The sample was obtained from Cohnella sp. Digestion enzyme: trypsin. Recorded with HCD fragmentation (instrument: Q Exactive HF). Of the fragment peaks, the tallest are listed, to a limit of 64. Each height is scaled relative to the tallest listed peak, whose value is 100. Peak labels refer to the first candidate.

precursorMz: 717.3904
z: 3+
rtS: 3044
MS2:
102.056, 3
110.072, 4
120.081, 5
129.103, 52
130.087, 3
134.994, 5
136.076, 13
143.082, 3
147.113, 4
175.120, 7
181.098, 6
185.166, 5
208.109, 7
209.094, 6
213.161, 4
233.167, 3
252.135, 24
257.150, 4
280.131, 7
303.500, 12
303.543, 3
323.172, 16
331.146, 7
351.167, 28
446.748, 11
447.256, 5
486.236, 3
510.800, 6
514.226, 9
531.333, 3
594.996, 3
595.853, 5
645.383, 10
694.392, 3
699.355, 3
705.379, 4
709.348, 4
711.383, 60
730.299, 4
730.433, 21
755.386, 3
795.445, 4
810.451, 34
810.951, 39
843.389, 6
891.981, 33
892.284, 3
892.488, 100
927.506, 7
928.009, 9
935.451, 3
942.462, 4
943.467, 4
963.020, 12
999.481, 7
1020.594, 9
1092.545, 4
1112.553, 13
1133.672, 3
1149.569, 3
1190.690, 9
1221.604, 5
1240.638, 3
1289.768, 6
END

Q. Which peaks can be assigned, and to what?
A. y1 at 175.120, y5 at 531.333, y6 at 694.392, y7 at 795.445, y8 at 892.488, y8++ at 446.748, y9 at 1020.594, y9++ at 510.800, y10 at 1133.672, y11 at 1190.690, y11++ at 595.853, y12 at 1289.768, y12++ at 645.383, y14++ at 730.433, y15++ at 810.451, y16++ at 891.981, y17++ at 927.506, y18++ at 963.020, b2-H2O at 208.109, b2-NH3 at 209.094, b3-NH3 at 280.131, b4-NH3 at 351.167, b5-NH3 at 514.226, b7-H2O at 730.299, b8-H2O at 843.389, b9-H2O at 942.462, b10-H2O at 999.481, b11-H2O at 1112.553, b12-H2O at 1240.638, prec-H2O+++ at 711.383, int AA at 143.082, int IV-CO at 185.166, int IV at 213.161, int C[Carbamidomethyl]GI at 331.146, immonium Y at 136.076, y15++ isotope at 810.951, y17++ isotope at 928.009, b9-H2O isotope at 943.467

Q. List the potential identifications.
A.
  QPAAYC[Carbamidomethyl]GIVGLKPTYGLVSR	0.99

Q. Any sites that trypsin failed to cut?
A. None were missed.

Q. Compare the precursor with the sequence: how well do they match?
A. Error +6.5 ppm vs. calculated m/z 717.3857.

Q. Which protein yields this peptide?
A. Glutamyl-tRNA(Gln) amidotransferase subunit A (gatA, A0ABT6TL19, Cohnella hashimotonis), residues 179 to 198.